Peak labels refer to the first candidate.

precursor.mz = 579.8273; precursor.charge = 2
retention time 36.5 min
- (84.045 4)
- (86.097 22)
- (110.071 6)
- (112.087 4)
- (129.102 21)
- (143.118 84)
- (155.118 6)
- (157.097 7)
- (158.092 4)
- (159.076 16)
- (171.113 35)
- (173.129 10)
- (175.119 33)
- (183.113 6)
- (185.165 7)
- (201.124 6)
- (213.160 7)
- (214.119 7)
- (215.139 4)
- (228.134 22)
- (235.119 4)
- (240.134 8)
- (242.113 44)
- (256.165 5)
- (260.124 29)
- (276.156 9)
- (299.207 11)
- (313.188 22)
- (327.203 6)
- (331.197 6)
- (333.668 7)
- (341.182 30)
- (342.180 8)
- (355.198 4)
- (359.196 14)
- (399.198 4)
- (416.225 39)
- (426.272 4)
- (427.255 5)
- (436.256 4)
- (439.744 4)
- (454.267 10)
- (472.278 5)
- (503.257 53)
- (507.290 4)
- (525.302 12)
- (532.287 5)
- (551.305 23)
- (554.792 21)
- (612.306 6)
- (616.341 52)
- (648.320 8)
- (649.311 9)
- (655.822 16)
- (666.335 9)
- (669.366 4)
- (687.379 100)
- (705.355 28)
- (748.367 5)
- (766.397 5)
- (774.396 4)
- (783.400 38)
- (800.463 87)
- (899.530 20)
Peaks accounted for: imm. L/I at 86.097, imm. R-NH3 at 112.087, y1-NH3 at 158.092, b2 at 159.076, internal TV-CO at 173.129, y1 at 175.119, internal TV-H2O at 183.113, internal VL-CO at 185.165, internal TV at 201.124, internal VL at 213.160, b3-H2O at 242.113, b3 at 260.124, a4 at 331.197, b4-H2O at 341.182, y3-NH3 at 342.180, internal LSGP at 355.198, b4 at 359.196, y4-NH3 at 399.198, y4 at 416.225, b5-H2O at 454.267, b5 at 472.278, y5 at 503.257, b6-H2O at 525.302, y6 at 616.341, y7-H2O at 669.366, y7 at 687.379, y9 at 899.530
ID: TGTVLALSGPSR (99%)
Modified residues: none; Intensity explained: 50%; Bond coverage: 8 of 11; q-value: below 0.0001; Protein: Golgi phosphoprotein 3 (GPP34) (FRAAL4814, Q0RGD3); Location: 151-162; Neutral mass: 1157.640 Da; Residues the ladder does not order: T1-G2, G9-S11
Probable co-eluting peptide: AVGVVSDTELVNGYRR [z=3] - b2 at 171.113, b3 at 228.134, b4 at 327.203, b5 at 426.272, y4 at 551.305

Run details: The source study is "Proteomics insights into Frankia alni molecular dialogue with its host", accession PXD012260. Sample species: Frankia alni ACN14a. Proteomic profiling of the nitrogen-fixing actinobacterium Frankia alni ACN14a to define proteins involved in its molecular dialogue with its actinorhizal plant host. Conditions of this sample: strain: ACN14a. Proteins were proteolysed with trypsin. Instrument | Q Exactive.